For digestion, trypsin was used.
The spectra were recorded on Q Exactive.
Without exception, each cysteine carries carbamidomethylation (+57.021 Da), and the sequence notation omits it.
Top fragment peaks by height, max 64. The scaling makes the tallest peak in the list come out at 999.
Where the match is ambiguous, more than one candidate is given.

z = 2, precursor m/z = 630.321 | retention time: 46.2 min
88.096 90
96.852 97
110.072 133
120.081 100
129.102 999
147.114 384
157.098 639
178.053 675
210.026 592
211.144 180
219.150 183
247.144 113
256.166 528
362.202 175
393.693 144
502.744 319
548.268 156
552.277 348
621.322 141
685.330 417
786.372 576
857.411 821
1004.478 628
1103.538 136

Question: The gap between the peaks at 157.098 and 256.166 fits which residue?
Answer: Here the gap is 99.068, a match for valine (V) with its residue mass of 99.068.

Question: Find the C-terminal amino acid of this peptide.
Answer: The residue is lysine (K).

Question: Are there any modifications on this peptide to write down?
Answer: No, none to report.

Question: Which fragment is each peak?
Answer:
110.072: imm H
120.081: imm F
129.102: a(2)
147.114: y(1)
157.098: b(2)
219.150: internal-VF-CO
247.144: internal-VF
256.166: b(3)
362.202: y(3)
393.693: y(7)(2+)
502.744: y(9)(2+)
548.268: y(5)
552.277: y(10)(2+)
621.322: prec-H2O(2+)
685.330: y(6)
786.372: y(7)
857.411: y(8)
1004.478: y(9)
1103.538: y(10)

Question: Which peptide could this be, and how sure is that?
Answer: {"GVVFATHADSQK": "99%"}

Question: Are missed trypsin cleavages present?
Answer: None were missed.

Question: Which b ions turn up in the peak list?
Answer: b2 and b3.

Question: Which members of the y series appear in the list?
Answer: y1, y3, y5, y6, y7, y8, y9 and y10.

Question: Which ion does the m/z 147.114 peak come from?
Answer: The identity of the m/z 147.114 peak is y(1): the last residue (K), charge 1+.